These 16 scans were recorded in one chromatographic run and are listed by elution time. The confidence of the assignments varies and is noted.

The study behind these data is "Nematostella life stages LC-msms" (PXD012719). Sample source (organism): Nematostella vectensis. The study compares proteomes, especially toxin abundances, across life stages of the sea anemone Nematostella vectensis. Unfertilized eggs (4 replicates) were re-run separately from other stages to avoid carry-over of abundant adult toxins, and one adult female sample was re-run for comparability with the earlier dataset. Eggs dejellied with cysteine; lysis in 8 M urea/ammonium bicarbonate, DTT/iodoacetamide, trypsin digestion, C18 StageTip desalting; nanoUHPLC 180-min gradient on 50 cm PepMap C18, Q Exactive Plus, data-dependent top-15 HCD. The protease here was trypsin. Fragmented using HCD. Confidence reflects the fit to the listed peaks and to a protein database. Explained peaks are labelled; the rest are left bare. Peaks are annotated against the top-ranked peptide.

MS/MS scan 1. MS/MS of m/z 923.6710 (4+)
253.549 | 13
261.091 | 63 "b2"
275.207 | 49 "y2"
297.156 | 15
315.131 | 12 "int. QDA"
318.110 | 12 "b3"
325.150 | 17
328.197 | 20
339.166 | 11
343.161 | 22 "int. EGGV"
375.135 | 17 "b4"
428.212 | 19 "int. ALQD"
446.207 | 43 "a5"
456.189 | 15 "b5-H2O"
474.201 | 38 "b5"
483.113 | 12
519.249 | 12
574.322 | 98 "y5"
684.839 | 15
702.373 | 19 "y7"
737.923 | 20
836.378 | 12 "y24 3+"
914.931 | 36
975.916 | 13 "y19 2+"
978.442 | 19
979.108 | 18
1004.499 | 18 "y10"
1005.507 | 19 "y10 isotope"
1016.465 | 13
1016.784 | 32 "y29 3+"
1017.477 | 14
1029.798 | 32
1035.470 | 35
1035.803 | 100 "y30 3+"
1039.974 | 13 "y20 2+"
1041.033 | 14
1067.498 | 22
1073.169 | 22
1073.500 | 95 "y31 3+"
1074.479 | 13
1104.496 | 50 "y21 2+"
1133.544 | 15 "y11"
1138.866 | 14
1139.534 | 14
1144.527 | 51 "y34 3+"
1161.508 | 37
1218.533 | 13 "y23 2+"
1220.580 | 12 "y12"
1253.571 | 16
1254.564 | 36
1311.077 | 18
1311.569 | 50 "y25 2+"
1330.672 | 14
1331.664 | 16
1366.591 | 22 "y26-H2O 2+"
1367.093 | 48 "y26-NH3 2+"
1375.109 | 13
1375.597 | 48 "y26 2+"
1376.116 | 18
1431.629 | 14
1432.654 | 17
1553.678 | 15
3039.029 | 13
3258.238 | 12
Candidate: MEGGVLGNALQDAIDEKGDQN[Deamidated]GEESESTNGAPSDKK, probability 0.60; alternatively MEGGVLGNALQDAIDEKGDQNGEESESTNGAPSDKK at M+1, probability 0.25; alternatively MEGGVLGNALQDAIDEKGDQ[Deamidated]NGEESESTNGAPSDKK, probability 0.10

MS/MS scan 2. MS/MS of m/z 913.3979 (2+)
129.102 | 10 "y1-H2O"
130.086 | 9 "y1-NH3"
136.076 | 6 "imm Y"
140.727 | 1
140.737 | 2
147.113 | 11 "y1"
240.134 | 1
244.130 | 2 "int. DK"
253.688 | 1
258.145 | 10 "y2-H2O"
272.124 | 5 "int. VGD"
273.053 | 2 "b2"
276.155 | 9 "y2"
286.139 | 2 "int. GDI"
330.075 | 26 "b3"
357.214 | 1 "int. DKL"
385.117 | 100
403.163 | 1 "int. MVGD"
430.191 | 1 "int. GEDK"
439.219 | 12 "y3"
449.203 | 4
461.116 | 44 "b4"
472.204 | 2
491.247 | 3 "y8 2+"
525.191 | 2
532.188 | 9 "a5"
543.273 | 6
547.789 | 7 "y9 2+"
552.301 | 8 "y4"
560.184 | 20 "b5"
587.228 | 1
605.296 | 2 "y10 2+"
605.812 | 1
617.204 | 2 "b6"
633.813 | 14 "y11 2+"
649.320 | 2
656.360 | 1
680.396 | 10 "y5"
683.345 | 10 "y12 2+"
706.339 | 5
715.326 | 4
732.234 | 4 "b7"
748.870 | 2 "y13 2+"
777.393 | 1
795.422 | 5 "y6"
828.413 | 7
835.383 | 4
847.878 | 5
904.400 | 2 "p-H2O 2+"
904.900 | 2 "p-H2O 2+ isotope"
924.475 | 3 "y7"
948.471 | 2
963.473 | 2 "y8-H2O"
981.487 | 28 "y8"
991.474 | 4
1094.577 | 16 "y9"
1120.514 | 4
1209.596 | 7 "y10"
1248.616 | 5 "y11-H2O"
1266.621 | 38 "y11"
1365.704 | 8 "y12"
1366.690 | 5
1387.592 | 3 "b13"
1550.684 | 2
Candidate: C[Pyro-carbamidomethyl]EGMVGDIGEDKLYEK, probability 0.75

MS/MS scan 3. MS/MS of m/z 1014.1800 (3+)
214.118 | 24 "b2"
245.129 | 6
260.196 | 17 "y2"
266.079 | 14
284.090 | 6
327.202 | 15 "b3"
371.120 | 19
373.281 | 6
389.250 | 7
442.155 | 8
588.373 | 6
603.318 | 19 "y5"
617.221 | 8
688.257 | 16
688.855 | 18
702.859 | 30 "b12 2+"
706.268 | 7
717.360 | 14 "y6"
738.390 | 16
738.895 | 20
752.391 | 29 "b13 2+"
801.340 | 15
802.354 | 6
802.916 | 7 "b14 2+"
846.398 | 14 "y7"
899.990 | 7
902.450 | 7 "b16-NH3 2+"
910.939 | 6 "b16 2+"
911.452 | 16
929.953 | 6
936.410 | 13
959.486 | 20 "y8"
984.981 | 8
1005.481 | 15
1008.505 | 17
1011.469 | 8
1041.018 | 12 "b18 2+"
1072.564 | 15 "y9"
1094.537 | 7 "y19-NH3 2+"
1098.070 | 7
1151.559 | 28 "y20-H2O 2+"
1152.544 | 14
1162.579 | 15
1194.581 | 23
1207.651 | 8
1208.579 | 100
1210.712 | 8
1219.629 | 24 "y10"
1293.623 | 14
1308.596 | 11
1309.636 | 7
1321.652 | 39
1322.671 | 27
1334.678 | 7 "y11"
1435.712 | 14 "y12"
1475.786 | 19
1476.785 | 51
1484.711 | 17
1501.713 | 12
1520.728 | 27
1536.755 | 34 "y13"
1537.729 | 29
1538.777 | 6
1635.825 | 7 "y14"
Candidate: NVLQHKDFLDGHVTTDFILENPDMLK at M+1, probability 0.99
Molecular formula: C136H211N35O42S
Bonds covered: 13 of 25
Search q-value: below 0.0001

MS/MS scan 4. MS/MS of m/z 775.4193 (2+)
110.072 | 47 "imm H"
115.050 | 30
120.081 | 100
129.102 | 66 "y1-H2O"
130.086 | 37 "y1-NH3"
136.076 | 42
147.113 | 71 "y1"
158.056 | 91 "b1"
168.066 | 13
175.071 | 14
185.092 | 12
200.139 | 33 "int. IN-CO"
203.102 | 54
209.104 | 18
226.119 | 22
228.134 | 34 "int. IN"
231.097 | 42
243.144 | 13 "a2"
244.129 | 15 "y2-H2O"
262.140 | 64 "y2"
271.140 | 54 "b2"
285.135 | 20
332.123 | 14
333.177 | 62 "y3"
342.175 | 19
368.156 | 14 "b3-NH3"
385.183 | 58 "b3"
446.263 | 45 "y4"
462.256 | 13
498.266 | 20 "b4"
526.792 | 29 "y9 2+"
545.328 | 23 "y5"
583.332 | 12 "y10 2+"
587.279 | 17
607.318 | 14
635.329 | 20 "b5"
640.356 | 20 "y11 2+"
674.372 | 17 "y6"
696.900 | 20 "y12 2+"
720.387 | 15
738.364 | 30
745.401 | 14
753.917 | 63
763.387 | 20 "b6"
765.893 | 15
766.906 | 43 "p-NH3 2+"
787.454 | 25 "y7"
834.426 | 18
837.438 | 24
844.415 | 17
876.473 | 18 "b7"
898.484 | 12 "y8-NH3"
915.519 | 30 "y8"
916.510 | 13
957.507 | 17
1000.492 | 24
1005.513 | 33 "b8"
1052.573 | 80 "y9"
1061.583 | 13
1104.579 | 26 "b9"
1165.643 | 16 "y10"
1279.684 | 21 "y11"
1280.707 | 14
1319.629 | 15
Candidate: [Carbamyl]-NINIHQLEVLADK, probability 0.85
Molecular formula: C67H112N20O22
Mass error: -1.3 ppm
Bonds covered: 12 of 12
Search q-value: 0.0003

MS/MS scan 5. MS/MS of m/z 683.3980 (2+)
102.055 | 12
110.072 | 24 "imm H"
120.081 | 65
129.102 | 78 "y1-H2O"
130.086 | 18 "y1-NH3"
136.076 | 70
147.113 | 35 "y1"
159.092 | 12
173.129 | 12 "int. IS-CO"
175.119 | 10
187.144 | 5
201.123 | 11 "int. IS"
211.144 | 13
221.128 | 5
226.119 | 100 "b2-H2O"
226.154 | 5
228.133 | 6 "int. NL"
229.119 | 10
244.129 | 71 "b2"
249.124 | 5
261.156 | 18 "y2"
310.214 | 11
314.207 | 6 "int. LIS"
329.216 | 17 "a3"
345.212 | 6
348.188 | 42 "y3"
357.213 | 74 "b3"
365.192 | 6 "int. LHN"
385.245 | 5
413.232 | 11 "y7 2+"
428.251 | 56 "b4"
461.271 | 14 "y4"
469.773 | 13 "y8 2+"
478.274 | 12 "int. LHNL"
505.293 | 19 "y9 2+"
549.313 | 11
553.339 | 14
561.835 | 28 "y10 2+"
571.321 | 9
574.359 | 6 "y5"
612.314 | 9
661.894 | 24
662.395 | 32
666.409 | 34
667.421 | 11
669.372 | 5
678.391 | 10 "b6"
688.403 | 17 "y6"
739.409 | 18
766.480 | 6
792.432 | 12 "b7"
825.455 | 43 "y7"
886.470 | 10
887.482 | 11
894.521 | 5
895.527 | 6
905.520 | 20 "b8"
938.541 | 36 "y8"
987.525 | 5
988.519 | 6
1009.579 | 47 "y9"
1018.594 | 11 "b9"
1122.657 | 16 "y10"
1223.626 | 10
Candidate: [Carbamyl]-SIIALHNLISNK, probability 0.90
Molecular formula: C60H104N18O18
Mass error: +2.8 ppm
Bonds covered: 10 of 11
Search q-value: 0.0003

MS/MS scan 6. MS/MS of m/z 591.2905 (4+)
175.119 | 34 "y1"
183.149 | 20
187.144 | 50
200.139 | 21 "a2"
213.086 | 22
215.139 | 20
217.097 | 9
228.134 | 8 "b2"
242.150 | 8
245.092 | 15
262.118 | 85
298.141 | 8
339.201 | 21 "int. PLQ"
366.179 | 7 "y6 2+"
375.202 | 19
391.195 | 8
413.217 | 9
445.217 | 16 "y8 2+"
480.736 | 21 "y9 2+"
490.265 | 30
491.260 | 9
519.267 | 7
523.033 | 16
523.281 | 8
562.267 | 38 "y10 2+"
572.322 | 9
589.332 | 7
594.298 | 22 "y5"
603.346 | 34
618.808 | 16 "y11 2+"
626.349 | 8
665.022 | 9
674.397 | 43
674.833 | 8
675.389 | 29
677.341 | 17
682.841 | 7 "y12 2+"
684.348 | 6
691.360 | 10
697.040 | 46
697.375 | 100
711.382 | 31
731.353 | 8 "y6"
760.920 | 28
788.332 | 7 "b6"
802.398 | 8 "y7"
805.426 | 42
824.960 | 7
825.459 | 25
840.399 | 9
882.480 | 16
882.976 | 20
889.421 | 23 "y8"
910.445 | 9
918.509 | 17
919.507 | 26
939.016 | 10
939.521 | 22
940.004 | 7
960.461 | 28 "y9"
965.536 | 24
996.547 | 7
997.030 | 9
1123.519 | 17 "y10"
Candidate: LNWNMEPLQLYASAHNFGTR, probability 0.75

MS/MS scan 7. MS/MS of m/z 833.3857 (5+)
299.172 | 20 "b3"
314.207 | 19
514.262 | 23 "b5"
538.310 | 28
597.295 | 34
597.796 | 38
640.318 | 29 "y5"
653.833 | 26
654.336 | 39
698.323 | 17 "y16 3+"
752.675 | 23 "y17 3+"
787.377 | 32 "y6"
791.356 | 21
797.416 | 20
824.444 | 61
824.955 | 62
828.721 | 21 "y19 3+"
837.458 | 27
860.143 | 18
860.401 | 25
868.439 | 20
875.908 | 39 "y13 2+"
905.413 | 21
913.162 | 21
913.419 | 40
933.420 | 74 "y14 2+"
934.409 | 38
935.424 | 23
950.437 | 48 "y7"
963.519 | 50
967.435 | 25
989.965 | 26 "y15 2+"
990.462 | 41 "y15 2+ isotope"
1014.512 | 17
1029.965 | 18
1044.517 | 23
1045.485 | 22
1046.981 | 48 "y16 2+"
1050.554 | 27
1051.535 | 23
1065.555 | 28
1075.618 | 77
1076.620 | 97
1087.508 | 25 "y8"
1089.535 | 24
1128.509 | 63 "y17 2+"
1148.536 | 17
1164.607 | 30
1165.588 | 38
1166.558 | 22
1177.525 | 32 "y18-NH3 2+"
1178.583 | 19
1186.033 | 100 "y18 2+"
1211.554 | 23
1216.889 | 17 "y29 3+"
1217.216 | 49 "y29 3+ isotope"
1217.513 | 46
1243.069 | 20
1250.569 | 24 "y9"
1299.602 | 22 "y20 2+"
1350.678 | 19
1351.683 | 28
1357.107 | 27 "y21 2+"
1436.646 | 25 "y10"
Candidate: IANTNPDFKDFSVDNIDYNIDGKEWYHYFLC[Carbamidomethyl]GYK at M+1, probability 0.85
Molecular formula: C192H265N45O58S
Bonds covered: 17 of 33

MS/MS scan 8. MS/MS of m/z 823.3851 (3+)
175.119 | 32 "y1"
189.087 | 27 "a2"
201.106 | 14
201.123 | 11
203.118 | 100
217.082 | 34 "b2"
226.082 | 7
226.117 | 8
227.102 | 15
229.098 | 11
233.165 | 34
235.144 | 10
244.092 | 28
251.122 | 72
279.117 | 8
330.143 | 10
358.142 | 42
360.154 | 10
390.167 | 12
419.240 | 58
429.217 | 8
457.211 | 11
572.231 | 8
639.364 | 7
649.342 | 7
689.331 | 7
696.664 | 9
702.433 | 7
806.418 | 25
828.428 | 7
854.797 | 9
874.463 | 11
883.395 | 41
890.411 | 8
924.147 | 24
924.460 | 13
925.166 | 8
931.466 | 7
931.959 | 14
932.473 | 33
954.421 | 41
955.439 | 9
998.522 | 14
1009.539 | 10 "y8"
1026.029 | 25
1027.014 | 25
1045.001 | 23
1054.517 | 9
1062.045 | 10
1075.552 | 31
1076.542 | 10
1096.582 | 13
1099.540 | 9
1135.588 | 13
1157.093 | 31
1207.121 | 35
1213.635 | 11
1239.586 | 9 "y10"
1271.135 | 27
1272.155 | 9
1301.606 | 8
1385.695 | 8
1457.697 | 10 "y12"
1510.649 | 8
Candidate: SEYPEYIQAFDDELESFKTR at M+1, probability 0.60; alternatively SEYPEYIQ[Deamidated]AFDDELESFKTR, probability 0.05
The 1 Da shift has two readings: isotope or deamidation.

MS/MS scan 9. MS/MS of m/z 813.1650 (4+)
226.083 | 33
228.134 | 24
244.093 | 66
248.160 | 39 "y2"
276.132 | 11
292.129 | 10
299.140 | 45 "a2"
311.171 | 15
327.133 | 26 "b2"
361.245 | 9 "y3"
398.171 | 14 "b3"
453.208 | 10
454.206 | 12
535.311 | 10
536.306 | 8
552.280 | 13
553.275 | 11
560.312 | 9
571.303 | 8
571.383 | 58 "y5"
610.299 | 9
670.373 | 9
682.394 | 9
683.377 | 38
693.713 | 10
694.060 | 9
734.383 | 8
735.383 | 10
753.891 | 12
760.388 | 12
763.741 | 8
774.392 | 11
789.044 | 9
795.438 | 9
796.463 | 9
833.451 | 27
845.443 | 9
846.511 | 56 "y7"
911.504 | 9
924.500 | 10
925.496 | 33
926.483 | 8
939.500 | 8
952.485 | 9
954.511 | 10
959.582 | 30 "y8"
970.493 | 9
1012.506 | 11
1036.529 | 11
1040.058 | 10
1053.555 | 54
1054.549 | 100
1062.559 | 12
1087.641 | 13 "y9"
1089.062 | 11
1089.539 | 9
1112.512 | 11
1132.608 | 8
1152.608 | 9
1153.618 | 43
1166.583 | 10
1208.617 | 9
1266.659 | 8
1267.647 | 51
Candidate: YYAVNFPLRDGIEDESYQQIFQPIITK at M+2, probability 0.85
Molecular formula: C151H223N35O45
Bonds covered: 8 of 26
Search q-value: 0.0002

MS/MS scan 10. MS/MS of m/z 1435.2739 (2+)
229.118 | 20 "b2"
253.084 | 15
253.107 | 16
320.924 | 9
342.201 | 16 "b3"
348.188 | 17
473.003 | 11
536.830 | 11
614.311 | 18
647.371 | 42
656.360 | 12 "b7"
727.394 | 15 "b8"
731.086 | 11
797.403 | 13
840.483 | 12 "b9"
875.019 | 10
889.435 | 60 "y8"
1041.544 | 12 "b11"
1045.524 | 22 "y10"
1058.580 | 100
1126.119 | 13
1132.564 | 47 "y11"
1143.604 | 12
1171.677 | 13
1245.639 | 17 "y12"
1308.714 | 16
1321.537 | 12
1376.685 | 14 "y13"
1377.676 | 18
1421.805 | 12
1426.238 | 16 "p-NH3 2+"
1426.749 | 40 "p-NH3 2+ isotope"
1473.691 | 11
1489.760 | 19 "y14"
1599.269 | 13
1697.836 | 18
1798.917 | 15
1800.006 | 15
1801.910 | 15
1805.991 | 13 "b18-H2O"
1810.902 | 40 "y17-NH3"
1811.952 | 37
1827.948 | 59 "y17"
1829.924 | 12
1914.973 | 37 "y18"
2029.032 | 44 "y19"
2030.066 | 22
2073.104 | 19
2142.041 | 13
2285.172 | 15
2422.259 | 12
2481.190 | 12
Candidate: EVIISGGAINSPQLLMLSGVGNAEELTR at M+1, probability 0.90
Molecular formula: C123H210N34O42S
Bonds covered: 13 of 27
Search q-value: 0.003

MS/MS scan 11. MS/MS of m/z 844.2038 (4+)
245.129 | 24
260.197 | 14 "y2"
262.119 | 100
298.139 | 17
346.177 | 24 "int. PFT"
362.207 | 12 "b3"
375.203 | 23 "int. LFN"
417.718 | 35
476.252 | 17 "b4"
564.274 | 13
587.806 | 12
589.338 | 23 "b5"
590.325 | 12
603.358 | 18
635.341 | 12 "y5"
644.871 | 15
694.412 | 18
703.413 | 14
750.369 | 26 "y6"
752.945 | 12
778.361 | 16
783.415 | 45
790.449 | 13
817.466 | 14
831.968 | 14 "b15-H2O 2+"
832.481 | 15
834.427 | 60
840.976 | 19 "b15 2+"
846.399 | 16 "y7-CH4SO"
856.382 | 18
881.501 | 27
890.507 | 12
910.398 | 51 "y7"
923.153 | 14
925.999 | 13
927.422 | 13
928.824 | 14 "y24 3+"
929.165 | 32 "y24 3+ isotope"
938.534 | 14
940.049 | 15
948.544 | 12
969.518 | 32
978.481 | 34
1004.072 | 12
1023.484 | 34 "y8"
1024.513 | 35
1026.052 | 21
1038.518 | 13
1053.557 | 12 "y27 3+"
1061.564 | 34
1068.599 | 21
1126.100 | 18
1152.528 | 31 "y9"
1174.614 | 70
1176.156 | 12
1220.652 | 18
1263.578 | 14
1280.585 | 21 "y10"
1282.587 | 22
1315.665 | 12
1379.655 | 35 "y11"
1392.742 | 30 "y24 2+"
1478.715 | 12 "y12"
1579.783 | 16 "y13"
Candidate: TLFNIPFTPKVTLAHLTVVQELC[Carbamidomethyl]DM[Oxidation]DLLK at M+1, probability 0.95
Molecular formula: C154H250N36O44S2
Bonds covered: 15 of 28
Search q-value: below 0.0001

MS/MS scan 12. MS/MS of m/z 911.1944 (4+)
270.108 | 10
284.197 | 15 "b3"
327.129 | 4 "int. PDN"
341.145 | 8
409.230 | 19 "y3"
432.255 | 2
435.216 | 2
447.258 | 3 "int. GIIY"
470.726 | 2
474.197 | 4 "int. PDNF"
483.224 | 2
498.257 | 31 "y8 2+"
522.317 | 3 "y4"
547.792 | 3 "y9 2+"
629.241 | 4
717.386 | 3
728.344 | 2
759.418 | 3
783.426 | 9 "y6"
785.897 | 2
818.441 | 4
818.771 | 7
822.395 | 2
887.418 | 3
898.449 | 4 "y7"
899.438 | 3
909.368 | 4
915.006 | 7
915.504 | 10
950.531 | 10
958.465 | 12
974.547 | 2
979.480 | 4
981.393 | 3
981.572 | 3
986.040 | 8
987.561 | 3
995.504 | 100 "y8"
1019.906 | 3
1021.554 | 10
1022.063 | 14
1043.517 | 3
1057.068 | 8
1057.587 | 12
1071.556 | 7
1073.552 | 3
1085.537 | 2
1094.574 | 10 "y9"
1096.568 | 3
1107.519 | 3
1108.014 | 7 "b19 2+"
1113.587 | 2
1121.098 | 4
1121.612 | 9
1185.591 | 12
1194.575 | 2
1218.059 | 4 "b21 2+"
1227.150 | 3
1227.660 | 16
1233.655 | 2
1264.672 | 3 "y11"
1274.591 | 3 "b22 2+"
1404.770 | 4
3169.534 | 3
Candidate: LGIIYN[Deamidated]DQLADSMNHWVNEYGLVPDNFLPHR, probability 0.25; alternatively LGIIYNDQLADSMN[Deamidated]HWVNEYGLVPDNFLPHR, probability 0.20; alternatively LGIIYNDQLADSMNHWVN[Deamidated]EYGLVPDNFLPHR, probability 0.15; alternatively LGIIYNDQ[Deamidated]LADSMNHWVNEYGLVPDNFLPHR, probability 0.15
Too few site-determining ions to place the modification firmly.

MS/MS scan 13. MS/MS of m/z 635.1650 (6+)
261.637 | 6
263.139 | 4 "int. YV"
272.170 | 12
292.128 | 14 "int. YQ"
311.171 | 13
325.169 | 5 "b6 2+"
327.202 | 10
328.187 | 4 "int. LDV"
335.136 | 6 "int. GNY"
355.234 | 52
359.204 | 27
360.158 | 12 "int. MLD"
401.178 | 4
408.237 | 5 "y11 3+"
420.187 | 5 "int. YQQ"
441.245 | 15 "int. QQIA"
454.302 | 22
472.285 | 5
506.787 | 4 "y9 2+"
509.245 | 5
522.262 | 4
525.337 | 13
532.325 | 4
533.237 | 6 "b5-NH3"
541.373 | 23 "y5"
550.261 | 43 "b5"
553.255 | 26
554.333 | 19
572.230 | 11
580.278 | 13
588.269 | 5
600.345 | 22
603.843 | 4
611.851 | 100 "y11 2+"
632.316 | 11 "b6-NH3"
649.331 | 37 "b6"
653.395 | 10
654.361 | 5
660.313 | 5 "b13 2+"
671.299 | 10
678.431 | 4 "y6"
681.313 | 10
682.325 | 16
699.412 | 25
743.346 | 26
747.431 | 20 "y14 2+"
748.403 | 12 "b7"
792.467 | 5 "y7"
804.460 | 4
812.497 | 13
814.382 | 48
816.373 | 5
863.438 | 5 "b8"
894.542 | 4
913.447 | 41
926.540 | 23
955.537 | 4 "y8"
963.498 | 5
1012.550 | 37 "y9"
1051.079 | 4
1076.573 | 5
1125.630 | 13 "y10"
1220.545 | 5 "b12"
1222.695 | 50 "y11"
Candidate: SKGNYVVDADGNVMLDVYQQIASIPLGYNHPALLK at M+3, probability 0.85
Molecular formula: C171H268N44O52S
Bonds covered: 14 of 34
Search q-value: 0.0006

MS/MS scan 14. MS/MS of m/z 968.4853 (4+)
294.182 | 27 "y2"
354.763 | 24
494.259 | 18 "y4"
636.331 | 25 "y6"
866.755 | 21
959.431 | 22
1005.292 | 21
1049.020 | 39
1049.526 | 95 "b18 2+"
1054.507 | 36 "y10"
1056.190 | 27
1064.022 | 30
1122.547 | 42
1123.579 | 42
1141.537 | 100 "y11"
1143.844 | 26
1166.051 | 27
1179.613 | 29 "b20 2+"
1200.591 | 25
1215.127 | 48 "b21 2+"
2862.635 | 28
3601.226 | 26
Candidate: RPYGVPLVMQSFN[Deamidated]WQHGVFLATSLSSETTAAAEFK, probability 0.20; alternatively RPYGVPLVMQSFNWQ[Deamidated]HGVFLATSLSSETTAAAEFK, probability 0.15; alternatively RPYGVPLVMQ[Deamidated]SFNWQHGVFLATSLSSETTAAAEFK, probability 0.10
Too few site-determining ions to place the modification firmly.

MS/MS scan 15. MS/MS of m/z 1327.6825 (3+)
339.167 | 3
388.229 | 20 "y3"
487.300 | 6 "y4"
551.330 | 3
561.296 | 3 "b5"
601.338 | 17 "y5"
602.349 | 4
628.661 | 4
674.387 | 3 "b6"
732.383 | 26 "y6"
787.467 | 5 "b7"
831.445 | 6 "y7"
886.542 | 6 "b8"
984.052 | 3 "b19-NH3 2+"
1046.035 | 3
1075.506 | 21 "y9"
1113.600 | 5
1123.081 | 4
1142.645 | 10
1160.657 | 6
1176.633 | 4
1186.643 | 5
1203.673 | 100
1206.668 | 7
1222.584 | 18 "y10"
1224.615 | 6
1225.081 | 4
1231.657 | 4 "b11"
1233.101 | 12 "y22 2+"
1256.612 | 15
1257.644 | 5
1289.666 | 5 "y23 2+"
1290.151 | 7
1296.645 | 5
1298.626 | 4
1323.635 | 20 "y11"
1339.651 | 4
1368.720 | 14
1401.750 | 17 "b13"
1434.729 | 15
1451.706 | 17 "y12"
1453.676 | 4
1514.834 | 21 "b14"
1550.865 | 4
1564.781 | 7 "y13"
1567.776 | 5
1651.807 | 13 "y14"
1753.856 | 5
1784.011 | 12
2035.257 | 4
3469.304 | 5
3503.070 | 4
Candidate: FGKLDILVNC[Carbamidomethyl]AGILPTGTIENTSLQTFDEVMNVNVR at M+2, probability 0.98
Molecular formula: C174H284N46O56S2
Bonds covered: 18 of 35
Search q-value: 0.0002

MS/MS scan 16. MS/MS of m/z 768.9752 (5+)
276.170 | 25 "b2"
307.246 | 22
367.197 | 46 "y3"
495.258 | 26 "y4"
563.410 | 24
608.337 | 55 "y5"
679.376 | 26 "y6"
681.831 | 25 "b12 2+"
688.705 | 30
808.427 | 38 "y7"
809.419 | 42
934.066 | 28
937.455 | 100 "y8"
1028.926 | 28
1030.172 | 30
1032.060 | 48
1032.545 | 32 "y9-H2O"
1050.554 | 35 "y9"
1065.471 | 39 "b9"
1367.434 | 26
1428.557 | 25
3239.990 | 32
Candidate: FKPTDC[Carbamidomethyl]TTNPSLIFAAAQMSEYSNLLEEAIQYGK at M+3, probability 0.85
Molecular formula: C170H261N41O56S2
Bonds covered: 10 of 33
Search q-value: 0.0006